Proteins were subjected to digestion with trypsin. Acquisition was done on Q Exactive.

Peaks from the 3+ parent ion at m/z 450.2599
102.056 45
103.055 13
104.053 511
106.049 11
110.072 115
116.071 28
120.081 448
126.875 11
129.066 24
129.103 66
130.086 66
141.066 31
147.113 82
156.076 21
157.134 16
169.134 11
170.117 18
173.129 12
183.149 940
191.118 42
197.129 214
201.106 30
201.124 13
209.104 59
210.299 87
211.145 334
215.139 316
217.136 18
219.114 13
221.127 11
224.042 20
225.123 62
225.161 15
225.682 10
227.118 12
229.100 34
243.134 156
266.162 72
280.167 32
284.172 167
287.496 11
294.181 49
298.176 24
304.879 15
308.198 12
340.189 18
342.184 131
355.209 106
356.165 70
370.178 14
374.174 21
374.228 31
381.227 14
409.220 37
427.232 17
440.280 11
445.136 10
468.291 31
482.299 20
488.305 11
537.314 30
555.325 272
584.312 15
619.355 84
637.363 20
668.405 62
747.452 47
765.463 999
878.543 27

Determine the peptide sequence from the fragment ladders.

At charge 3+, a precursor m/z of 450.2599 gives a neutral mass of 1347.758 Da.

y ladder, read from the C-terminal end, beginning with water plus a proton (19.018):
y1 147.113: +128.095 = K
y2 284.172: +137.059 = H
y3 355.209: +71.037 = A
y4 468.291: +113.082 = L/I
y5 555.325: +87.034 = S
y6 668.405: +113.080 = L/I
y7 765.463: +97.058 = P
y8 878.543: +113.080 = L/I
Going from the last y ion to the whole peptide (MH+): 470.22 = an unread stretch

b fragments, read from the N-terminus, starting with one proton (1.007):
b2 243.134: +242.127 = tentatively E + L/I, or K + N, order unknown
b3 374.174: +131.040 = M
b5 584.312: +210.138 = tentatively L/I + P, order unknown

b 374.174 plus y 878.543 differs from the neutral mass plus two protons by 97.06 = P

From these steps alone: [242.127]MPLPLSLAHK. Mass does not tell L from I, so L stands for either.

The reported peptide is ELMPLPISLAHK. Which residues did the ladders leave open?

EL accounts for the 242.127 gap (calc. 242.127).
Its calculated mass is 1347.758 Da, and the precursor gives 1347.758.

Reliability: 0.99
Explained peaks:
102.06,a1
104.05,immonium M
110.07,immonium H
129.10,y1-H2O
130.09,y1-NH3
147.11,y1
173.13,int(IS-CO)
183.15,int(PL-CO)
201.11,int(MP-CO)
201.12,int(IS)
209.10,int(AH)
211.15,int(PL)
215.14,a2
225.12,b2-H2O
229.10,int(MP)
243.13,b2
266.16,y2-H2O
280.17,int(PIS-H2O)
284.17,y2
298.18,int(PIS)
308.20,int(PLP)
342.18,int(LMP)
355.21,y3
356.17,b3-H2O
374.17,b3
374.23,y7-H2O++
409.22,int(SLAH)
468.29,y4
482.30,int(PISLA)
488.31,y9++
537.31,y5-H2O
555.33,y5
584.31,b5
619.36,int(PISLAH)
668.41,y6
747.45,y7-H2O
765.46,y7
878.54,y8